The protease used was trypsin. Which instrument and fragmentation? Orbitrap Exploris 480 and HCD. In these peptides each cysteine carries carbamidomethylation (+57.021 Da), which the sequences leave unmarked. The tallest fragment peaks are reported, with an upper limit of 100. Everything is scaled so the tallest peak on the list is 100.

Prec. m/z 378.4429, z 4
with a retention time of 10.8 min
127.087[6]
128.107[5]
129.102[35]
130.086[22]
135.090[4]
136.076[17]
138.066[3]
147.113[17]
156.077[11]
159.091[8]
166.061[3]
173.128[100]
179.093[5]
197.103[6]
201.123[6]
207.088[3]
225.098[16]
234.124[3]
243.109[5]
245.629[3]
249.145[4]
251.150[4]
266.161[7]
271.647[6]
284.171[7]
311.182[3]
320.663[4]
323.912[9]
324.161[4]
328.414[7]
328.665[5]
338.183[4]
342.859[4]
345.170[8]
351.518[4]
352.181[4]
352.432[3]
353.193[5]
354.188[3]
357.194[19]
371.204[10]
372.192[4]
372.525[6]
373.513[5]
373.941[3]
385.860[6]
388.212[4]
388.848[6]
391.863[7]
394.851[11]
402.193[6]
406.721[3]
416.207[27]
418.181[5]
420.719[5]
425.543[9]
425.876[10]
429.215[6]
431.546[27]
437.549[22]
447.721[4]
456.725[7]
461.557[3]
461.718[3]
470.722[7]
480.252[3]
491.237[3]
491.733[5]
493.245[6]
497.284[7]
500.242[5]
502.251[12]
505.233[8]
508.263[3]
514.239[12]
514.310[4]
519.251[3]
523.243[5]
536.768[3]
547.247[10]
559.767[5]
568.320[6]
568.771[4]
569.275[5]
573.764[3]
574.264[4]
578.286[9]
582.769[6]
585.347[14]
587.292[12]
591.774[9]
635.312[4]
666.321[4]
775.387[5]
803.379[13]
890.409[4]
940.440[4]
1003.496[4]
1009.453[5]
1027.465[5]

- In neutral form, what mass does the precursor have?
  The expression (m/z − 1.00728) × 4 evaluates to 1509.742 Da.

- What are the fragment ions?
  - y1-H2O, 129.102
- y1-NH3, 130.086
- immonium Y, 136.076
- y1, 147.113
- a2, 173.128
- b2, 201.123
- y4-H2O^2, 245.629
- y2-H2O, 266.161
- y2, 284.171
- y11^4, 328.414
- y11^4 iso1, 328.665
- b3, 338.183
- y3-H2O, 353.193
- y3, 371.204
- prec-H2O^4, 373.941
- y10^3, 391.863
- b8^2, 420.719
- y11^3, 437.549
- y4-NH3, 491.237
- b9^2, 502.251
- y4, 508.263
- y9^2, 536.768
- y10-H2O^2, 578.286
- y10^2, 587.292
- b9, 1003.496

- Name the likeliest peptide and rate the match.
  #1 SLHTSRSAYHSHK: 99%